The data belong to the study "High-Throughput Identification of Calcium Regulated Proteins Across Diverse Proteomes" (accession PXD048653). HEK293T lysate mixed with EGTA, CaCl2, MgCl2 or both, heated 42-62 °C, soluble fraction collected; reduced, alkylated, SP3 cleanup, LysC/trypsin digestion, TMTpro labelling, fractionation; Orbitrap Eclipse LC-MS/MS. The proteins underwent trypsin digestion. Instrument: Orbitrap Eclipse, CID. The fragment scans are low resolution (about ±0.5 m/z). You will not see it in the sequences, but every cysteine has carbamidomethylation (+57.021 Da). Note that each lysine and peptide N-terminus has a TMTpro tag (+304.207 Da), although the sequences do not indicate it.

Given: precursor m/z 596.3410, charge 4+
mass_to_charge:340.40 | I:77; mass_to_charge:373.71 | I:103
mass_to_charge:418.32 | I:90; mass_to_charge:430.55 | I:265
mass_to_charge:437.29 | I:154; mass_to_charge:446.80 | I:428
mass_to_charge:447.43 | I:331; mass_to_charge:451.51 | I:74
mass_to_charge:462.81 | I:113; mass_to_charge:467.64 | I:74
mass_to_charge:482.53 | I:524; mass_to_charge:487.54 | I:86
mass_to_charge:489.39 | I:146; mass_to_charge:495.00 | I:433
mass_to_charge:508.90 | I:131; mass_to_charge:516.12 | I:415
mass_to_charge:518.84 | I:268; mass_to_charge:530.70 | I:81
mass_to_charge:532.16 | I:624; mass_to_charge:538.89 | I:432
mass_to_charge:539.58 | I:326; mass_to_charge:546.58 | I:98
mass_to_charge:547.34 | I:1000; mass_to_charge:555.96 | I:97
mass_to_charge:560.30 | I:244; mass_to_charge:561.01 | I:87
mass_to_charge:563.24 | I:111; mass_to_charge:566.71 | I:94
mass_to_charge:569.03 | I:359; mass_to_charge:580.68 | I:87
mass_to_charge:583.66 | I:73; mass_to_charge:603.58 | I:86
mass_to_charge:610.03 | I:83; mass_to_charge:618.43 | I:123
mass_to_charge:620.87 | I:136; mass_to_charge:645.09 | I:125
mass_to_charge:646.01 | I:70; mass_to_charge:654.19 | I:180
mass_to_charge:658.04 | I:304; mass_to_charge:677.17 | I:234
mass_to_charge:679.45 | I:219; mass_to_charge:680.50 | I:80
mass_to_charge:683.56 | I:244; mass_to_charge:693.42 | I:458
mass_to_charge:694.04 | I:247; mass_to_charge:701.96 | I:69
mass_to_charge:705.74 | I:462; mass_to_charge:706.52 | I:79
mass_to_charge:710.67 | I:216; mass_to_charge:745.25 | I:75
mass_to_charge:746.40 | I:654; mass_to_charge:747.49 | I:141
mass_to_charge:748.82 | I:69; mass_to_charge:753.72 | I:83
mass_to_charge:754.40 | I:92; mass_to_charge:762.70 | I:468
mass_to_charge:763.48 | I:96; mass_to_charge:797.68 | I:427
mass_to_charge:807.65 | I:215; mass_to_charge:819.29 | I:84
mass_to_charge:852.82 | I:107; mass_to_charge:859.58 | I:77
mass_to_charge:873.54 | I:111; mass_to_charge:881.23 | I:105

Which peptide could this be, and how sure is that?
ALEQLNGFELAGRPMK
How sure: confident, 99%

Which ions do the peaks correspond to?
| m/z | ion |
|---|---|
| 679.45 | y3 |
| 340.40 | y3++ |
| 446.80 | y5++ |
| 482.53 | y6++ |
| 538.89 | y7++ |
| 603.58 | y8++ |
| 677.17 | y9++ |
| 705.74 | y10++ |
| 762.70 | y11++ |
| 819.29 | y12++ |
| 489.39 | b2 |
| 618.43 | b3 |
| 746.40 | b4 |
| 859.58 | b5 |
| 654.19 | b9++ |
| 710.67 | b10++ |
| 852.82 | b13++ |
| 680.50 | y3 iso1 |
| 747.49 | b4 iso1 |

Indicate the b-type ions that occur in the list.
b2, b3, b4, b5, b9, b10 and b13.